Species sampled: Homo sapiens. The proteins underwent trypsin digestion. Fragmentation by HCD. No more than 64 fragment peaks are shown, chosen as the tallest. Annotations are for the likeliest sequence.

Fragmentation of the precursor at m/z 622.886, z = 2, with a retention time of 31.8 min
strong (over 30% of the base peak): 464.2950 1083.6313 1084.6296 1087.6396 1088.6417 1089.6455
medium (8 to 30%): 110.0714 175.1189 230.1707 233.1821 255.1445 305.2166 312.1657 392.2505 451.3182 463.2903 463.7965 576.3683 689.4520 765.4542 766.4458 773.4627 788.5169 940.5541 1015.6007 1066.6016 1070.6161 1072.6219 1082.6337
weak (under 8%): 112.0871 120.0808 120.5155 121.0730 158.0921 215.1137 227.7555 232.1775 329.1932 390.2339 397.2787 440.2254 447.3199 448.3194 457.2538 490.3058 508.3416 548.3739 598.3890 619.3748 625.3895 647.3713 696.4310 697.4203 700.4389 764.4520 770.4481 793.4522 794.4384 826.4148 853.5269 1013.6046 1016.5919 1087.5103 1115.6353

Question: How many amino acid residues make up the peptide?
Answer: Peptide length = 9 residues.

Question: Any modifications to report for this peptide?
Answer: Affirmative: a TMTpro tag on the N-terminus.

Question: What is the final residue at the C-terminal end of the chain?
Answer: Arginine, symbol R.

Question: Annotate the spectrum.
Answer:
| m/z | ion |
|---|---|
| 112.0871 | immonium R-NH3 |
| 158.0921 | y(1)-NH3 |
| 175.1189 | y(1) |
| 255.1445 | y(2)-NH3 |
| 305.2166 | tag ion |
| 312.1657 | y(3)-NH3 |
| 329.1932 | y(3) |
| 392.2505 | b(1) |
| 440.2254 | y(4)-NH3 |
| 457.2538 | y(4) |
| 548.3739 | a(3) |
| 576.3683 | b(3) |
| 689.4520 | b(4) |
| 788.5169 | b(5) |
| 853.5269 | y(8) |

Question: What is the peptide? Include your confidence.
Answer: (+304.21)-SALIVQGPR (confidence 99%)

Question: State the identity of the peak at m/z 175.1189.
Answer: It is y(1) at m/z 175.1189: the last residue (R), charge 1+.